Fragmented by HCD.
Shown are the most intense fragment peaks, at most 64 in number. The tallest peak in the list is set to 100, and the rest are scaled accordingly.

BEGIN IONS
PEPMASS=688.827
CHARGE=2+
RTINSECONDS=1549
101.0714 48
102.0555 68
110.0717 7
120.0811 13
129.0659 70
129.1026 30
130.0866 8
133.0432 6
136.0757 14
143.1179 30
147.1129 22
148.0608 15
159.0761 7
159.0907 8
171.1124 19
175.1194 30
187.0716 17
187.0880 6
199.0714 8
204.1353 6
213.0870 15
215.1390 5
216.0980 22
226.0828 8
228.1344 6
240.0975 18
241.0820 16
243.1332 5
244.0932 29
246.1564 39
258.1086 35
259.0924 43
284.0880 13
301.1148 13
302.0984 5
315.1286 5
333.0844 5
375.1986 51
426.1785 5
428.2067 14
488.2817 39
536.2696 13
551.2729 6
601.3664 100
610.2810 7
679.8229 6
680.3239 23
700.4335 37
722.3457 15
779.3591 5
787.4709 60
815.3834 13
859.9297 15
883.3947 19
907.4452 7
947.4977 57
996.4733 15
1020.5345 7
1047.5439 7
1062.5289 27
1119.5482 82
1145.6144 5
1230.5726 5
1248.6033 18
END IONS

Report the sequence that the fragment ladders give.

From precursor m/z 688.827 and charge 2+, the neutral mass comes to 1375.639 Da.

y ladder, starting at 19.018 for water plus a proton, read from the C-terminus:
y1 175.1194: +156.1016 = R
y2 246.1564: +71.0370 = A
y3 375.1986: +129.0422 = E
y4 488.2817: +113.0831 = L/I
y5 601.3664: +113.0847 = L/I
y6 700.4335: +99.0671 = V
y7 787.4709: +87.0374 = S
y8 947.4977: +160.0268 = C(+57.02)
y9 1062.5289: +115.0312 = D
y10 1119.5482: +57.0193 = G
MH+ exceeds the last y ion by 257.10, corresponding to a gap that could be A + W, or C(+57.02) + P, or E + Q

b ladder, starting at 1.007 for a proton, read from the N-terminus:
b? 129.0659: +128.0586 = a gap that could be Q, or A + G
b? 258.1086: +129.0427 = E
b? 315.1286: +57.0200 = G

That gives [128.0586 Da]EGDC[+57.0215]SVLLEAR; these steps do not settle the rest. L stands for leucine or isoleucine, which have the same mass.

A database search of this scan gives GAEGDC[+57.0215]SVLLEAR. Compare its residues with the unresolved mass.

- GA: calculated 128.059, observed 128.0586
The whole peptide comes to 1375.640 Da, against 1375.639 measured.

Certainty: 99%
Fragment annotation:
101.0714 a2
102.0555 imm. E
129.0659 b2
133.0432 imm. C(cam)
159.0761 EG-CO internal
175.1194 y1
187.0716 EG internal
215.1390 LE-CO internal
240.0975 b3-H2O
243.1332 LE internal
246.1564 y2
258.1086 b3
284.0880 EGD-H2O internal
302.0984 EGD internal
315.1286 b4
333.0844 GDC[+57.0215] internal
375.1986 y3
488.2817 y4
551.2729 y10-H2O^2+
601.3664 y5
679.8229 parent-H2O^2+
700.4335 y6
787.4709 y7
947.4977 y8
1062.5289 y9
1119.5482 y10
1230.5726 y11-H2O